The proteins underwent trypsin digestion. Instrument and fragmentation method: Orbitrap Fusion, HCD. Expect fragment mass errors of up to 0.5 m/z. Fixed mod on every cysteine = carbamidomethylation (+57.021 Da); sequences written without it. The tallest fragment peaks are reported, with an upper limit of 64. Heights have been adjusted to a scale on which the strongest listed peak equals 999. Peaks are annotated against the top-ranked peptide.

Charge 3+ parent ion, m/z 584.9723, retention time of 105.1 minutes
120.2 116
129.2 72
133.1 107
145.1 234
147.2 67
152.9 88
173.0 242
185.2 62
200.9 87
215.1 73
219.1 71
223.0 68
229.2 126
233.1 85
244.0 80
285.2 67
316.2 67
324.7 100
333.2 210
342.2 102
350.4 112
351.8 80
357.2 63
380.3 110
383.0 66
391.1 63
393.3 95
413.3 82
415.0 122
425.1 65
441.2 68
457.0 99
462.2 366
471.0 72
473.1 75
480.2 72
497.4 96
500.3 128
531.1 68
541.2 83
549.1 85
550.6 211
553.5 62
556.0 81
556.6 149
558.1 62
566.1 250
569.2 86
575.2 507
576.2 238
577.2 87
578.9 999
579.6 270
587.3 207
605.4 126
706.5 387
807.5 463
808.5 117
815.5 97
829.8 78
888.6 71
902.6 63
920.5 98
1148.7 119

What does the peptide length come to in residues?
Its length is 16 residues.

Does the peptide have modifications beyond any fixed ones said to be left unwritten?
No, there is none to report.

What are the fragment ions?
333.2 y3; 462.2 y4; 575.2 y5; 706.5 y6; 807.5 y7; 920.5 y8; 1148.7 y10; 173.0 b2; 244.0 b3; 391.1 b4; 605.4 b6; 215.1 y2-NH3; 316.2 y3-NH3; 587.3 b6-H2O; 815.5 b8-H2O; 145.1 a2; 578.9 precursor-H2O^3; 120.2 imm(F); 576.2 y5 isotope; 808.5 y7 isotope

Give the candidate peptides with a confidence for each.
TAAFTLPMLTMLETGR - 0.99

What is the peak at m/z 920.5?
The ion y8 gives the peak at m/z 920.5; it corresponds to the last 8 residues (LTMLETGR), charge 1+.

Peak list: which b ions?
b2, b3, b4 and b6.